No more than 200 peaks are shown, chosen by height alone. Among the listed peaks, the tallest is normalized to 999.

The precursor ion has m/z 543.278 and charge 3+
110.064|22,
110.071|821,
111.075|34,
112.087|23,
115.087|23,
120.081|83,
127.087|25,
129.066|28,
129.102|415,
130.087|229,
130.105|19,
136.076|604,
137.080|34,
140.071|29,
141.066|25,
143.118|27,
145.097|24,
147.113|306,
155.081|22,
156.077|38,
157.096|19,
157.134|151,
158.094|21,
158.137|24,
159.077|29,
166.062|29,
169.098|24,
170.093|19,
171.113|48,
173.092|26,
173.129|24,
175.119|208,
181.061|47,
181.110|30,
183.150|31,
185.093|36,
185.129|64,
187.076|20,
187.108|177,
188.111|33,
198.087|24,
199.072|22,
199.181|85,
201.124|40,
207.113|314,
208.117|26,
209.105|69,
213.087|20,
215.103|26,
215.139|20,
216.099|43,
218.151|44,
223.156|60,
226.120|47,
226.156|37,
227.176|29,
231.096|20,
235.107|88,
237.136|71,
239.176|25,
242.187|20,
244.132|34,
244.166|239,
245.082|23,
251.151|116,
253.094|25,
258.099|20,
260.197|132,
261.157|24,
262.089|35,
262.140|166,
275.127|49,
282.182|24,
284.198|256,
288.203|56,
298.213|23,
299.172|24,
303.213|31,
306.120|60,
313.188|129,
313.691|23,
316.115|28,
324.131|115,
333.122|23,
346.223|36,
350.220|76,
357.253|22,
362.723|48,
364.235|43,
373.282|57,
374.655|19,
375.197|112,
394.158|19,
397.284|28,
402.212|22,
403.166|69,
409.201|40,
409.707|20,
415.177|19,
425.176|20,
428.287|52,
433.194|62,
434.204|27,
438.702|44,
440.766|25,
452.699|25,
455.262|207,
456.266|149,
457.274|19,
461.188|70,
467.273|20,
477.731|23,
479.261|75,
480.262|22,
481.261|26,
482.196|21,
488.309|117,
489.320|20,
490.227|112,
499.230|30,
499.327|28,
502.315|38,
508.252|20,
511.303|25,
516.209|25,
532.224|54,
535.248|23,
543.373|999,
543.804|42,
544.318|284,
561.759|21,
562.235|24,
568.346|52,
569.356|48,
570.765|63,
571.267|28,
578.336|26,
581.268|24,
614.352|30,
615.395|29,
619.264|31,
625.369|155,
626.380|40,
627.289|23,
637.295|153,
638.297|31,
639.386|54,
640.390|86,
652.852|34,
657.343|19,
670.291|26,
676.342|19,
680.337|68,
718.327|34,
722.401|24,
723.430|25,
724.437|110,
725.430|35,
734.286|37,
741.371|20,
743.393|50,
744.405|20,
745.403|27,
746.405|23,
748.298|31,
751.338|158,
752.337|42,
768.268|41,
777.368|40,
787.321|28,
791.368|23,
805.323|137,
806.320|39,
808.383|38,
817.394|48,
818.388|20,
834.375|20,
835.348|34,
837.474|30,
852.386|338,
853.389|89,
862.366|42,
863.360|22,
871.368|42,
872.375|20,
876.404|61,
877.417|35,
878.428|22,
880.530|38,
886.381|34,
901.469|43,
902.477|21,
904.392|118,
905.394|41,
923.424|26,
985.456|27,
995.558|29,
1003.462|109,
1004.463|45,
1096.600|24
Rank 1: ADHHATN(+0.98)GVVHLIDK
ID confidence: 98%
Lower-ranked matches: none close
PTMs: deamidation on N7
Matched intensity: 32%
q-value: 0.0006
Precursor neutral mass: 1626.812 Da
Matched peaks:
mz,ion
147.113,y1
262.140,y2
488.309,y4
625.369,y5
313.188,y5^2+
724.437,y6
362.723,y6^2+
880.530,y8
440.766,y8^2+
995.558,y9
1096.600,y10
652.852,y12^2+
481.261,y13^3+
324.131,b3
461.188,b4
231.096,b4^2+
532.224,b5
748.298,b7
374.655,b7^2+
805.323,b8
403.166,b8^2+
904.392,b9
452.699,b9^2+
1003.462,b10
570.765,b11^2+
129.102,y1-H2O
130.087,y1-NH3
244.132,y2-H2O
306.120,b3-H2O
787.321,b8-H2O
394.158,b8-H2O^2+
886.381,b9-H2O
985.456,b10-H2O
561.759,b11-H2O^2+
159.077,a2
433.194,a4
350.220,int(VHL)
364.235,int(HLI)
425.176,int(HATN(+0.98))
479.261,int(HLID)
110.071,imm H
111.075,imm H iso1
130.105,y1-H2O iso1
313.691,y5^2+ iso1
480.262,int(HLID) iso1
571.267,b11^2+ iso1
806.320,b8 iso1
905.394,b9 iso1
1004.463,b10 iso1

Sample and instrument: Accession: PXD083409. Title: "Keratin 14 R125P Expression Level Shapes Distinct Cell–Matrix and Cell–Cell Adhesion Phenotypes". Source species: Homo sapiens. Conditions of this sample: material: integrin adhesion complexes from keratinocytes; time: 72 h culture; extract: DTBP-crosslinked integrin adhesion complex isolation, in-gel trypsin digestion. Digestion enzyme: trypsin. These spectra were measured on Q Exactive HF.